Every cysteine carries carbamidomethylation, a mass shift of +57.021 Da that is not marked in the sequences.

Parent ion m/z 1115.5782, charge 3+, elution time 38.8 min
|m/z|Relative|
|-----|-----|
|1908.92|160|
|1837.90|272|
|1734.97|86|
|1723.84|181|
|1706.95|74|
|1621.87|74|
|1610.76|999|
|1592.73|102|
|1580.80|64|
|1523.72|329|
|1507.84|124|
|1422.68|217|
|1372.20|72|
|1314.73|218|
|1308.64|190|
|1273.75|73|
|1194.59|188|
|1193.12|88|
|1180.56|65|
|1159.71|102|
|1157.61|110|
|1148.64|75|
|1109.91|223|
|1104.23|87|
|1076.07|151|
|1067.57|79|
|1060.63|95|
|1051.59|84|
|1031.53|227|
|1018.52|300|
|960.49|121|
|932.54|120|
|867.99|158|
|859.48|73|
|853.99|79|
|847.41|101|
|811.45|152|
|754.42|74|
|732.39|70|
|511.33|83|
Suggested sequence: YPVVVRFAKVNYANISTNNYALDEVEEVK, 99%
PTMs: none
Molecular formula: C152H234N38O47
Calculated monoisotopic mass: 3343.7089 Da
Matched intensity: 80%
Bonds covered: 16 of 28
Measured neutral mass: 3343.713 Da
Fragment annotation:
y(14) 1610.76
y(13) 1523.72
y(16) 1837.90
y(9) 1031.53
precursor-NH3³⁺ 1109.91
y(12) 1422.68
y(11) 1308.64
y(10) 1194.59
y(15) 1723.84
y(17) 1908.92
b(15)²⁺ 867.99
b(14)²⁺ 811.45
b(19)²⁺ 1076.07
b(13) 1507.84
y(8) 960.49
b(8) 932.54
b(20)²⁺ 1157.61
b(10) 1159.71
y(14)-H2O 1592.73
y(7) 847.41
b(9) 1060.63
b(21)²⁺ 1193.12
b(15) 1734.97
b(19)-NH3²⁺ 1067.57
b(13)²⁺ 754.42
b(14) 1621.87
b(11) 1273.75
b(15)-NH3²⁺ 859.48
y(6) 732.39

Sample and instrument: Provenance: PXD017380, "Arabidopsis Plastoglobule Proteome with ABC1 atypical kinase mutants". The sample was obtained from Arabidopsis thaliana. Sample details: strain: Col-0; time: 2.5 weeks growth; medium: soil, 16 hour photoperiod. Proteins were cut into peptides with trypsin. Instrument: Q Exactive.